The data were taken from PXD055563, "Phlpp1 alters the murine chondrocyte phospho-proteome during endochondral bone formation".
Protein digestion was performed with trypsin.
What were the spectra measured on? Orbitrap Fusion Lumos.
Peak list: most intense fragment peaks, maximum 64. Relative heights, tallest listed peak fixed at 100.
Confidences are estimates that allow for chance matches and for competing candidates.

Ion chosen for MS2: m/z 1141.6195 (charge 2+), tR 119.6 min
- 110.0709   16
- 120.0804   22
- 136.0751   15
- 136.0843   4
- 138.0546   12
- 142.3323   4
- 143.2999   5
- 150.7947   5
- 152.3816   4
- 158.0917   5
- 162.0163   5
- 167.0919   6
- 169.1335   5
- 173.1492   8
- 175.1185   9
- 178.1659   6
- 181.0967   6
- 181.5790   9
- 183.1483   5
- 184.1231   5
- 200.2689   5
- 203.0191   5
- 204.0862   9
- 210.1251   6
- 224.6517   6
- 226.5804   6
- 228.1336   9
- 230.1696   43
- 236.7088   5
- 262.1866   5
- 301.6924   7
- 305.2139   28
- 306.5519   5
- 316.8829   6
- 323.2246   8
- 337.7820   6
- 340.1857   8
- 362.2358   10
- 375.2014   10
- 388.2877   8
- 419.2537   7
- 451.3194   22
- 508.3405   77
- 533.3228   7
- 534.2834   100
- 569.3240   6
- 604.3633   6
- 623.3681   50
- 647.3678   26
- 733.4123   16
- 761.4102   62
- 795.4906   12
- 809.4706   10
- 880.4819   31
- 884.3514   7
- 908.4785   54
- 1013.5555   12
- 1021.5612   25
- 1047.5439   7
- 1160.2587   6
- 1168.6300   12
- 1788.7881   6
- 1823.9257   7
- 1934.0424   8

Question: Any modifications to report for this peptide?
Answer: Yes, this peptide carries a TMTpro tag on the N-terminus, deamidation on N14 and a TMTpro tag on K16.

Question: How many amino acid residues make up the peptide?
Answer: The peptide has 16 residues.

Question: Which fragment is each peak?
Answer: 534.2834 is b3, 508.3405 is y2, 761.4102 is b5, 908.4785 is b6, 623.3681 is y3, 880.4819 is a6, 305.2139 is cleaved tag, 647.3678 is b4, 1021.5612 is b7, 451.3194 is y1, 120.0804 is immonium F, 733.4123 is a5, 1013.5555 is y7, 1168.6300 is b8, 362.2358 is b1, 375.2014 is int(INF), 809.4706 is y5, 228.1336 is int(IN), 419.2537 is b2

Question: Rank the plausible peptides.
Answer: [TMTpro]-GGDINFLFTGFSVN[Deamidated]GK[TMTpro] (99%)

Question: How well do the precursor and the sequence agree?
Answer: Theoretical m/z = 1141.6193, thus error = +0.2 ppm.